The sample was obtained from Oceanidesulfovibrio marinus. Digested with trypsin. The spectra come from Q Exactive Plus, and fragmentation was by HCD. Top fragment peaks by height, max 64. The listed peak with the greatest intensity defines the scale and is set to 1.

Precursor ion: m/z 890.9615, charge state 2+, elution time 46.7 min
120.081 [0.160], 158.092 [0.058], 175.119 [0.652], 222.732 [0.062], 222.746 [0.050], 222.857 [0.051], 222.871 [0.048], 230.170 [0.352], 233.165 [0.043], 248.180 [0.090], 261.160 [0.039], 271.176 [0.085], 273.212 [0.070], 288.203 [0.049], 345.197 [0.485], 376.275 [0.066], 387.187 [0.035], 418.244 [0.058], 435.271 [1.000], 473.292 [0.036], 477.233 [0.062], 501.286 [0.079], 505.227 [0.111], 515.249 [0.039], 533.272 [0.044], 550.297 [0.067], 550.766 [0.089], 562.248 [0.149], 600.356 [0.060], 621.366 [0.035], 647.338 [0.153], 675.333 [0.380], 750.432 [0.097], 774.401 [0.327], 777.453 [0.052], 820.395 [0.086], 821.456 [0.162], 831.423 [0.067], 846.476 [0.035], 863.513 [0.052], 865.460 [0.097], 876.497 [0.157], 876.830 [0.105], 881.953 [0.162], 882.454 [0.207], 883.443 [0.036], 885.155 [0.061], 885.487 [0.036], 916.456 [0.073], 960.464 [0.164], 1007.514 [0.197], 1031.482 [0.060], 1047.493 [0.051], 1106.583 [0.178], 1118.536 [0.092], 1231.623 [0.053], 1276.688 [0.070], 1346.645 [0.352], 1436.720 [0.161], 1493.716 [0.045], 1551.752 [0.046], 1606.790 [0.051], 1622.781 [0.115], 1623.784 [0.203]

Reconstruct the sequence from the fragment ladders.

The precursor, m/z 890.9615 with charge state 2+, has neutral mass 1779.908 Da.

The y series is read from the C-terminus and starts from water plus a proton (19.018):
y1 175.119: +156.101 = R
y2 288.203: +113.084 = L/I
y3 435.271: +147.068 = F
y4 550.297: +115.026 = D
y 821.456: +271.159 = residues left unassigned
y 1007.514: +186.058 = possibly A + D, or E + G (order not shown)
y 1106.583: +99.069 = V
y 1276.688: +170.105 = possibly A + V, or G + L/I (order not shown)
y 1436.720: +160.032 = C(+57.02)
Intact peptide (MH+) less the final y ion: 344.20 = D with the terminal +229.16

b series (read from the N-terminus; start 1.007, a proton):
b1 345.197: +344.190 = D with the terminal +229.16
b2 505.227: +160.030 = C(+57.02)
b3 562.248: +57.021 = G
b4 675.333: +113.085 = L/I
b5 774.401: +99.068 = V
b6 831.423: +57.022 = G
b7 960.464: +129.041 = E
b8 1047.493: +87.029 = S
b9 1118.536: +71.043 = A
b10 1231.623: +113.087 = L/I
b11 1346.645: +115.022 = D
b12 1493.716: +147.071 = F
b13 1606.790: +113.074 = L/I
Delta (MH+ - H2O - last b): 156.12 = R

Peptide: (tmt)-DC(cam)GIVGESAIDFIR | calculated mass: 1779.903 Da. Caveat: nothing in these steps tells L from I.

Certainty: 99%
Explained peaks: 120.08 imm. F | 158.09 y1-NH3 | 175.12 y1 | 230.17 cleaved tag | 233.17 int. FI-CO | 261.16 int. FI | 271.18 y2-NH3 | 288.20 y2 | 345.20 b1 | 387.19 int. SAID | 418.24 y3-NH3 | 435.27 y3 | 477.23 a2 | 505.23 b2 | 533.27 y4-NH3 | 550.30 y4 | 562.25 b3 | 647.34 a4 | 675.33 b4 | 774.40 b5 | 821.46 y7 | 831.42 b6 | 881.95 precursor-H2O 2+ | 882.45 precursor-H2O 2+ iso1 | 960.46 b7 | 1007.51 y9 | 1047.49 b8 | 1106.58 y10 | 1118.54 b9 | 1231.62 b10 | 1276.69 y12 | 1346.65 b11 | 1436.72 y13 | 1493.72 b12 | 1606.79 b13